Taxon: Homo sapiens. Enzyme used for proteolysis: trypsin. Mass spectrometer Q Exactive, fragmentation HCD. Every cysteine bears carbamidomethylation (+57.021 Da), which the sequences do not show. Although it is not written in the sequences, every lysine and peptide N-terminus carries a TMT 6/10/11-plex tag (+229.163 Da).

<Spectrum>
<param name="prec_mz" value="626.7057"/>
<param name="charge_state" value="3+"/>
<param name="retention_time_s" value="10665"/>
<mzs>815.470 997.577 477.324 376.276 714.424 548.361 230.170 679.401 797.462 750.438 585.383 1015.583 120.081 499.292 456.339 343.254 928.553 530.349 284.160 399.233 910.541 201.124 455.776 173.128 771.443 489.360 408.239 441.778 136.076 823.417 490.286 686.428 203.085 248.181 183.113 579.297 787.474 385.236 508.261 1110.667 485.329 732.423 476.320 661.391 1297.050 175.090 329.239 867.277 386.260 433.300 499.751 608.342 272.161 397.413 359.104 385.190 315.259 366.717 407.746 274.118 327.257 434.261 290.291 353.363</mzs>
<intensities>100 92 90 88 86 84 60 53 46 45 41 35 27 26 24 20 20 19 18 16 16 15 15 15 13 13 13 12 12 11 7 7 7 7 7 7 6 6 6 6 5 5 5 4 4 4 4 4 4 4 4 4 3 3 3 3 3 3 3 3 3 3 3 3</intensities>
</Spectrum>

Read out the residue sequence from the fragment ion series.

The neutral mass calculated from the precursor m/z 626.7057 and charge 3+ is 1877.095 Da.

The y series goes from the C-terminus, and its starting value is water plus a proton (19.018):
y1 376.276: +357.258 = K(+229.16)
y2 477.324: +101.048 = T
y3 548.361: +71.037 = A
y4 679.401: +131.040 = M
y5 750.438: +71.037 = A
From the last y ion to the intact peptide (MH+): 1127.66 = a stretch that the mass alone does not identify

b ladder, starting at 1.007 for a proton, read from the N-terminus:
b1 343.254: +342.247 = L/I with the terminal +229.16
b2 456.339: +113.085 = L/I
b3 585.383: +129.044 = E
b4 714.424: +129.041 = E
b5 815.470: +101.046 = T
b6 928.553: +113.083 = L/I
b7 1015.583: +87.030 = S

From b 1015.583, y 750.438 and the neutral mass: 113.09 = L/I

Peptide matched to the spectrum: LIEETISIAMATK, computed mass 1877.095 Da. The steps do not tell L from I, so the letters chosen there are not shown by the ladders.

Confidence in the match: high, 99%
Ions assigned: internal IS-CO (173.128) | internal AM-CO (175.090) | internal IS-H2O (183.113) | internal IS (201.124) | internal AM (203.085) | cleaved tag (230.170) | internal SIA (272.161) | a1 (315.259) | b1 (343.254) | y5-H2O(2+) (366.717) | y1 (376.276) | b2 (456.339) | y2 (477.324) | y3-H2O (530.349) | y3 (548.361) | b3 (585.383) | y4-H2O (661.391) | y4 (679.401) | a4 (686.428) | b4 (714.424) | y5-H2O (732.423) | y5 (750.438) | a5 (787.474) | b5-H2O (797.462) | b5 (815.470) | b6-H2O (910.541) | b6 (928.553) | b7-H2O (997.577) | b7 (1015.583) | b8-H2O (1110.667)